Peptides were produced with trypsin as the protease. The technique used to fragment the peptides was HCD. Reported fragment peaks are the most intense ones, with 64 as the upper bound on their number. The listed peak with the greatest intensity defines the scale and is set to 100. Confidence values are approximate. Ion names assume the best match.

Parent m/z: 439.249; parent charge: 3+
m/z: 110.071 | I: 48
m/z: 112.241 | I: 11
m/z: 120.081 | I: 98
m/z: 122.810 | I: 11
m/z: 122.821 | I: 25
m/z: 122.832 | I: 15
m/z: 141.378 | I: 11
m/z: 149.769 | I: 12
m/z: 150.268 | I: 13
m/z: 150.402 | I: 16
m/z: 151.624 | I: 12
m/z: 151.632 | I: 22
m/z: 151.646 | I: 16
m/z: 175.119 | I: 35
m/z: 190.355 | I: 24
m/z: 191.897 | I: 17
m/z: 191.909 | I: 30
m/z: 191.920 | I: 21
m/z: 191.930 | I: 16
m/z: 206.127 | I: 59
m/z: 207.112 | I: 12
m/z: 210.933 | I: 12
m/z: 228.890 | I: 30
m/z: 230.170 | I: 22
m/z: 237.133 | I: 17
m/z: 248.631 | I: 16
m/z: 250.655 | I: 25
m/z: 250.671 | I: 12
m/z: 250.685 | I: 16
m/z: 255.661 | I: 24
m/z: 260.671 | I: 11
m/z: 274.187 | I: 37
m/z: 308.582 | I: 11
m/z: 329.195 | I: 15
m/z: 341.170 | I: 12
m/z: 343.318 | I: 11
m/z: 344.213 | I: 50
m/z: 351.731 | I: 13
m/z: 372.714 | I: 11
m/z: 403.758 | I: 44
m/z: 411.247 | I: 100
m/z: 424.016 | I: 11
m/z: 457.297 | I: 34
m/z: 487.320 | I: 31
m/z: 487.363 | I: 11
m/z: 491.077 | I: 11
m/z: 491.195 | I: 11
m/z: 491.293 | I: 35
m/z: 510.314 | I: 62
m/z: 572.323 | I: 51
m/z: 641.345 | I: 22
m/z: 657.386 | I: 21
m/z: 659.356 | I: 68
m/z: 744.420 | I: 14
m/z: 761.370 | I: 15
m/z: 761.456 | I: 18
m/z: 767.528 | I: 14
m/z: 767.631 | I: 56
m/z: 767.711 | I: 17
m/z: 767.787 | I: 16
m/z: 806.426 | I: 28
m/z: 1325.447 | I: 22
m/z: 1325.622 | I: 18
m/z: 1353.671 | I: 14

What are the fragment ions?
110.071 is immonium H; 120.081 is immonium F; 175.119 is y1; 206.127 is y3++; 230.170 is whole tag; 237.133 is internal-VH; 255.661 is y4++; 274.187 is y2; 329.195 is y5++; 344.213 is b1; 372.714 is y6++; 411.247 is y3; 457.297 is b2; 510.314 is y4; 572.323 is b3; 641.345 is b4-H2O; 657.386 is y5; 659.356 is b4; 744.420 is y6; 806.426 is b5

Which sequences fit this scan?
[TMT6plex]-NLN[Deamidated]SFVHVR
Confidence: 99%
Close rivals: none

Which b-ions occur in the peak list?
b1, b2, b3, b4 and b5.

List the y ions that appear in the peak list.
y1, y2, y3, y4, y5 and y6.